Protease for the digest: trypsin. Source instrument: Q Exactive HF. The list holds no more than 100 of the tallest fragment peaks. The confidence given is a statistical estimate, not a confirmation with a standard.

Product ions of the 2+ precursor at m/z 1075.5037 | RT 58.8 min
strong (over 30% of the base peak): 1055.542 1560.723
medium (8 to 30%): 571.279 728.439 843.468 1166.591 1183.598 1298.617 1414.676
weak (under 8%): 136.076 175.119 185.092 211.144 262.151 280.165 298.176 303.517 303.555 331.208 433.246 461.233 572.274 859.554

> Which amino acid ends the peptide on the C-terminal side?
R, that is, arginine.

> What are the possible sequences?
SPLYEFDDQPDDANIVGVR
Assignment confidence: 99%

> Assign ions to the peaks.
y1	175.119
y3	331.208
y7	728.439
y8	843.468
y10	1055.542
y11	1183.598
y12	1298.617
y14	1560.723
b2	185.092
b3	298.176
b4	461.233
y11-NH3	1166.591
b3-H2O	280.165
b5-H2O	572.274
a4	433.246
internal-PL	211.144
imm(Y)	136.076